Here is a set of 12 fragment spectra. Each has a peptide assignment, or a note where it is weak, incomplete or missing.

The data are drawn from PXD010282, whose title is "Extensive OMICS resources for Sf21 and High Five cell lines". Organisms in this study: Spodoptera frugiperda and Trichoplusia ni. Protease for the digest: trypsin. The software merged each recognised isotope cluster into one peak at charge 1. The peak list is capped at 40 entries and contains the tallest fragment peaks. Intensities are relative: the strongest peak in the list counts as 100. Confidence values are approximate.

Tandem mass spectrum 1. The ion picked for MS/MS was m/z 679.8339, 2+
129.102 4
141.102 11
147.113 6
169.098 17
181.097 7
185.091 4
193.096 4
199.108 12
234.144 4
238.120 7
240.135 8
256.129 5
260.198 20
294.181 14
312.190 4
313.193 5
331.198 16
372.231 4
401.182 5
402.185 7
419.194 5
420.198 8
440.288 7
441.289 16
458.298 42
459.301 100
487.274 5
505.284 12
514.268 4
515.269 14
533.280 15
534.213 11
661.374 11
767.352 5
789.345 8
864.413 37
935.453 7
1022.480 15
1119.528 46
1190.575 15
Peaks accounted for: 129.102: y1-H2O, 141.102: a2, 147.113: y1, 169.098: b2, 234.144: y2, 238.120: int APS-H2O, 240.135: b3, 256.129: int APS, 331.198: y3, 419.194: int PGYT, 767.352: y7, 864.413: y8, 935.453: y9, 1022.480: y10, 1119.528: y11, 1190.575: y12
Leading candidate: APAPSAPGYTDPSK
Probability correct: 99%
Competing matches: none in contention
Precursor mass error: +1.4 ppm
Share of listed intensity explained: 38%
From protein: Tropomyosin-2 isoform X1 (LOC113503341, A0A7E5WJY8)
Protein's organism: Trichoplusia ni
Neutral mass: 1357.653 Da

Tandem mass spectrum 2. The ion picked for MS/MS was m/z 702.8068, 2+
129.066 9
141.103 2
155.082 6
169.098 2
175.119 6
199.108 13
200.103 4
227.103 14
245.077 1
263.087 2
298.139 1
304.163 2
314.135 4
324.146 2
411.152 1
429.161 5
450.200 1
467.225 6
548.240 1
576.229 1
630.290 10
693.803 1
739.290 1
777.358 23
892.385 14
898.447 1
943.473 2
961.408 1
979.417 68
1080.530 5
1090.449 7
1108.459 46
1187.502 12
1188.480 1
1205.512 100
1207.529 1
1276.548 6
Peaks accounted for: 129.066: b2, 141.103: int AP-CO, 169.098: int AP, 175.119: y1, 199.108: int PE-CO, 200.103: b3, 227.103: int PE, 298.139: int APE, 304.163: y2, 314.135: int PES, 429.161: int PESD, 450.200: y3-NH3, 467.225: y3, 576.229: int PESDF, 630.290: y4, 693.803: parent-H2O^2, 739.290: int PESDFY, 777.358: y5, 892.385: y6, 961.408: y7-H2O, 979.417: y7, 1090.449: y8-H2O, 1108.459: y8, 1187.502: y9-H2O, 1188.480: y9-NH3, 1205.512: y9, 1276.548: y10
Leading candidate: GAAPESDFYYER
Probability correct: 99%
Competing matches: none in contention
Precursor mass error: -0.2 ppm
Share of listed intensity explained: 94%
From protein: KH domain-containing, RNA-binding, signal transduction-associated protein 2-like (LOC113494380, A0A7E5VJN4)
Protein's organism: Trichoplusia ni
Neutral mass: 1403.599 Da

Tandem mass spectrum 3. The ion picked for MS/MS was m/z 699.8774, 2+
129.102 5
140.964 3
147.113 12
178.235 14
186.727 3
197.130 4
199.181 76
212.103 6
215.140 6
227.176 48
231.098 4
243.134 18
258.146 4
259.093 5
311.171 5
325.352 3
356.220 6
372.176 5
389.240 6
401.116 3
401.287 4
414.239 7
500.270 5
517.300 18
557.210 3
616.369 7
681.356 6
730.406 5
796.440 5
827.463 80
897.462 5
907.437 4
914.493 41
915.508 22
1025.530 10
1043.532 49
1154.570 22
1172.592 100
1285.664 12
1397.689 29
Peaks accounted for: 129.102: y1-H2O, 147.113: y1, 199.181: a2, 212.103: int PN, 215.140: int LE-CO, 227.176: b2, 231.098: int EE-CO, 243.134: int LE, 258.146: y2-H2O, 259.093: int EE, 311.171: int PNV, 356.220: b3, 372.176: int LEE, 389.240: y3, 414.239: y7^2, 500.270: y4-NH3, 517.300: y4, 616.369: y5, 681.356: int PNVQLE, 730.406: y6, 827.463: y7, 897.462: y8-NH3, 914.493: y8, 1025.530: y9-H2O, 1043.532: y9, 1154.570: y10-H2O, 1172.592: y10, 1285.664: y11
Leading candidate: ILEESPNVQLEK
Probability correct: 99%
Competing matches: none in contention
Precursor mass error: +0.0 ppm
Share of listed intensity explained: 85%
From protein: Protein FAN-like (LOC113493232, A0A7E5VF10)
Protein's organism: Trichoplusia ni
Neutral mass: 1397.740 Da

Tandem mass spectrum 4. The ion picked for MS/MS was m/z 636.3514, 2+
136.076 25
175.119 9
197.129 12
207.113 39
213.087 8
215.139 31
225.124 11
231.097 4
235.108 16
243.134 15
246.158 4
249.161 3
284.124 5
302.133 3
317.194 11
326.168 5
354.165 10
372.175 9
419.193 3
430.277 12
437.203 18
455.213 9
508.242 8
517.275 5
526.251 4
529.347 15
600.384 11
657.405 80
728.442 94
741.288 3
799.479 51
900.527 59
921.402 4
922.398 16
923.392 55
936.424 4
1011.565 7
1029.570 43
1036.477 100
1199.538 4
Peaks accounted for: 175.119: y1, 213.087: int ET-H2O, 215.139: a2, 225.124: b2-H2O, 231.097: int ET, 243.134: b2, 246.158: y2, 284.124: int ETA-H2O, 302.133: int ETA, 317.194: y3, 354.165: b3-H2O, 372.175: b3, 430.277: y4, 455.213: b4-H2O, 526.251: b5-H2O, 529.347: y5, 600.384: y6, 657.405: y7, 728.442: y8, 799.479: y9, 900.527: y10, 1011.565: y11-H2O, 1029.570: y11
Leading candidate: ELETAAGAVLAAR
Probability correct: 99%
Competing matches: none in contention
Precursor mass error: +0.1 ppm
Share of listed intensity explained: 61%
From protein: Zinc finger protein on ecdysone puffs-like isoform X1 (LOC113497025, A0A7E5VVB2)
Protein's organism: Trichoplusia ni
Neutral mass: 1270.688 Da

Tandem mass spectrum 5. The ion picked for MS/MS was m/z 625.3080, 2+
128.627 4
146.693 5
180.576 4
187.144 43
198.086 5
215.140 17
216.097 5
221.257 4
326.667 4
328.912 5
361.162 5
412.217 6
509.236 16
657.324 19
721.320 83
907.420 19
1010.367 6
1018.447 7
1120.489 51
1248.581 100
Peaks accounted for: 187.144: a2, 198.086: int QS-H2O, 215.140: b2, 216.097: int QS, 361.162: y6^2, 412.217: b4-H2O, 509.236: y9-H2O^2, 657.324: y6-CH4SO, 721.320: y6, 907.420: y8, 1018.447: y9-NH3
Leading candidate: TLQSVPEM(ox)SNK
Probability correct: 90%
Competing matches: none in contention
Precursor mass error: -0.4 ppm
Share of listed intensity explained: 55%
From protein: WD repeat-containing protein 18 (LOC113499888, A0A7E5W6N1)
Protein's organism: Trichoplusia ni
Neutral mass: 1248.601 Da

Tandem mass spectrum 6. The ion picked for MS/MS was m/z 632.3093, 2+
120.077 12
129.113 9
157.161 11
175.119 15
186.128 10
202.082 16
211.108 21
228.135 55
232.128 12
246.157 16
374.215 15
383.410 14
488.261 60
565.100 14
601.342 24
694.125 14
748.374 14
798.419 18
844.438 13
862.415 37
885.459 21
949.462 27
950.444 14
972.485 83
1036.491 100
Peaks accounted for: 129.113: R immonium, 175.119: y1, 202.082: int NS, 211.108: b2-NH3, 228.135: b2, 246.157: y2, 374.215: y3, 488.261: y4, 601.342: y5, 748.374: y6, 798.419: y7-CH4SO, 862.415: y7, 885.459: y8-CH4SO, 949.462: y8, 972.485: y9-CH4SO, 1036.491: y9
Leading candidate: INSSNM(ox)LNQAR
Probability correct: 99%
Competing matches: none in contention
Precursor mass error: +0.2 ppm
Share of listed intensity explained: 82%
From protein: V-type proton ATPase subunit E (LOC113499397, A0A7E5W4T6)
Protein's organism: Trichoplusia ni
Neutral mass: 1262.604 Da

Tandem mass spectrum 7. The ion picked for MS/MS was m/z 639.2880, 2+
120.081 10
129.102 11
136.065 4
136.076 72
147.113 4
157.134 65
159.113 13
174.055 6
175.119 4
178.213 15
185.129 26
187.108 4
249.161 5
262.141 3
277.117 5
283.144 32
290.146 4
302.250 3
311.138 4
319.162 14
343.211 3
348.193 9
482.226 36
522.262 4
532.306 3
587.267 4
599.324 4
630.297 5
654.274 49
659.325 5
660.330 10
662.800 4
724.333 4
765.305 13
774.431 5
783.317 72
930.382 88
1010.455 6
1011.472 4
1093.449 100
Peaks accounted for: 120.081: F immonium, 129.102: y1-H2O, 136.076: Y immonium, 147.113: y1, 157.134: a2, 185.129: b2, 262.141: y2, 277.117: int FE, 283.144: int YF-CO, 311.138: int YF, 319.162: y3, 348.193: b3, 482.226: y4, 654.274: y6, 765.305: y7-H2O, 783.317: y7, 930.382: y8, 1093.449: y9
Leading candidate: AIYFEGDYGDK
Probability correct: 99%
Competing matches: none in contention
Precursor mass error: +0.2 ppm
Share of listed intensity explained: 84%
From protein: Elongation factor G, mitochondrial (LOC113501033, A0A7E5WAX9)
Protein's organism: Trichoplusia ni
Neutral mass: 1276.561 Da

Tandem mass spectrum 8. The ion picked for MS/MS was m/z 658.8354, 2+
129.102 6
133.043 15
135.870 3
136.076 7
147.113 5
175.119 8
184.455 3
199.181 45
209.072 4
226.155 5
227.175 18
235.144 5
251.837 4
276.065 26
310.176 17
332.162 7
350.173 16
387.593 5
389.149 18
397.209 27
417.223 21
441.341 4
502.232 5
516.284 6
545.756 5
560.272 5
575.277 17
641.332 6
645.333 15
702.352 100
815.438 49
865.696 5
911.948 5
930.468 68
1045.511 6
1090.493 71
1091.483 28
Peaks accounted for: 133.043: C(cam) immonium, 175.119: y1, 199.181: a2, 227.175: b2, 276.065: int C(cam)D, 389.149: int LC(cam)D, 417.223: y3, 502.232: b4, 516.284: y4, 545.756: y9^2, 645.333: y5, 702.352: y6, 815.438: y7, 930.468: y8, 1090.493: y9
Leading candidate: LLC(cam)DLGEVNQR
Probability correct: 99%
Competing matches: none in contention
Precursor mass error: +0.6 ppm
Share of listed intensity explained: 71%
From protein: HBS1-like protein (LOC113492864, A0A7E5VDL7)
Protein's organism: Trichoplusia ni
Neutral mass: 1315.656 Da

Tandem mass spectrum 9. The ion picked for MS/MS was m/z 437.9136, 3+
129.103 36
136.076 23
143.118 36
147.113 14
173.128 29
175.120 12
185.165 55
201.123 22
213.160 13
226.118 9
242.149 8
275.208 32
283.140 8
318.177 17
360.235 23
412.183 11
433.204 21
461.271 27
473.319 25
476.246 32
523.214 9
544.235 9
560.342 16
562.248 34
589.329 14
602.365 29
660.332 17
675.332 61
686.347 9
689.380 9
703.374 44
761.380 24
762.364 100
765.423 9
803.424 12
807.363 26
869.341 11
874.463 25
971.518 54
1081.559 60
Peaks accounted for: 129.103: y1-H2O, 147.113: y1, 185.165: a2, 213.160: b2, 275.208: y2, 283.140: int PAN, 412.183: int PANE, 461.271: y4, 560.342: y5, 689.380: y6, 803.424: y7, 874.463: y8, 971.518: y9, 1081.559: y10-H2O
Leading candidate: VIQPANEVADKK
Probability correct: 99%
Competing matches: none in contention
Precursor mass error: -0.3 ppm
Share of listed intensity explained: 36%
From protein: RE1-silencing transcription factor-like isoform X4 (LOC113493546, A0A7E5VGK3)
Protein's organism: Trichoplusia ni
Neutral mass: 1310.719 Da

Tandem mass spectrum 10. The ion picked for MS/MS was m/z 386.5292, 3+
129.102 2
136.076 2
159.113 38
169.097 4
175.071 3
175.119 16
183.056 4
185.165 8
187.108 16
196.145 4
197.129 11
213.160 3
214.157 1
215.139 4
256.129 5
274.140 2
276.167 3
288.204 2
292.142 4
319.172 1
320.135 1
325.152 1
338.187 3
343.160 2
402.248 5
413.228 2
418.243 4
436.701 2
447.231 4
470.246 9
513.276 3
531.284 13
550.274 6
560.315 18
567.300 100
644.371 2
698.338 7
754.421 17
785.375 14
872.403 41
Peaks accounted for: 159.113: a2, 169.097: b2-H2O, 175.071: int SS, 175.119: y1, 187.108: b2, 256.129: int SVS-H2O, 274.140: int SVS, 276.167: y2, 292.142: int PGH, 413.228: y3, 436.701: y8^2, 470.246: y4, 550.274: y5-NH3, 567.300: y5, 698.338: y6, 785.375: y7, 872.403: y8
Leading candidate: VSVSSMPGHTR
Probability correct: 99%
Competing matches: none in contention
Precursor mass error: -0.1 ppm
Share of listed intensity explained: 70%
Neutral mass: 1156.566 Da

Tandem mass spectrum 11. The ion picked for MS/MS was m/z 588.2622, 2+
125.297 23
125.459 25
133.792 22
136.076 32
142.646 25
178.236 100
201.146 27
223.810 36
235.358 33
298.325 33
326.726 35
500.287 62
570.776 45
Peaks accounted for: 500.287: y4
Leading candidate: SDSEDAAPVER
Probability correct: 60%
Competing matches: none in contention
Neutral mass: 1174.510 Da

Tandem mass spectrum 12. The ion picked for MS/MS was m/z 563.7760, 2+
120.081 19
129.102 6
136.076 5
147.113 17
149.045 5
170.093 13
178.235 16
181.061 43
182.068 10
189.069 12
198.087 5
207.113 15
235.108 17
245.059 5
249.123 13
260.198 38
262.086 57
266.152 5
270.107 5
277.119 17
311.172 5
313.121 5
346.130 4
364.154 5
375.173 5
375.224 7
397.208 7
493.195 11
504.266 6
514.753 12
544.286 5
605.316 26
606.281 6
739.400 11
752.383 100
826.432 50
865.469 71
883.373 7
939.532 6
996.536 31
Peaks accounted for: 120.081: F immonium, 129.102: y1-H2O, 147.113: y1, 198.087: b2-CH4SO, 245.059: b2-NH3, 249.123: int FT, 260.198: y2, 262.086: b2, 311.172: b3-CH4SO, 375.173: b3, 375.224: y3, 493.195: int FTED, 504.266: y4, 605.316: y5, 752.383: y6, 865.469: y7
Leading candidate: NM(ox)IFTEDLK
Probability correct: 99%
Competing matches: none in contention
Precursor mass error: -0.1 ppm
Share of listed intensity explained: 56%
From protein: Pentatricopeptide repeat-containing protein 2, mitochondrial-like (LOC113504744, A0A7E5WRQ0)
Protein's organism: Trichoplusia ni
Neutral mass: 1125.537 Da